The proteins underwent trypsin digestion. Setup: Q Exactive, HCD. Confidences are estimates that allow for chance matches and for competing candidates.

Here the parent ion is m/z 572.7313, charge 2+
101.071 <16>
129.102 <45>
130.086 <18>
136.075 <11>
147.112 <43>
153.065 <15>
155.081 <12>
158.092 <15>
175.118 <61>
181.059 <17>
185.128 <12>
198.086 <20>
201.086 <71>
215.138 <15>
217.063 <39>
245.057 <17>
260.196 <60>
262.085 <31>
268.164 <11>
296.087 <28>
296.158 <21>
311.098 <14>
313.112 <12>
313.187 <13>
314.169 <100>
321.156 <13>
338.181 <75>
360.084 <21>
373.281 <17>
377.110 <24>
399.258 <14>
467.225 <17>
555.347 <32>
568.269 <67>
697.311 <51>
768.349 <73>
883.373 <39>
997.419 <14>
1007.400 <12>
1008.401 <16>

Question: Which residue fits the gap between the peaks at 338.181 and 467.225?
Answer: Gap 129.044: glutamate (E), residue mass 129.043.

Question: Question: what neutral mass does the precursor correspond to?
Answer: 1143.448 Da, the result of (m/z minus 1.00728) times 2.

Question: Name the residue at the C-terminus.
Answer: That is arginine (R).

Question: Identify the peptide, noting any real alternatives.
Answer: M(ox)NDAETEYR, very high

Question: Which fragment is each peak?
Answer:
136.075	imm. Y
158.092	y1-NH3
175.118	y1
198.086	b2-CH4SO
201.086	internal AE
245.057	b2-NH3
262.085	b2
313.112	b3-CH4SO
321.156	y2-NH3
338.181	y2
360.084	b3-NH3
377.110	b3
467.225	y3
568.269	y4
697.311	y5
768.349	y6
883.373	y7
997.419	y8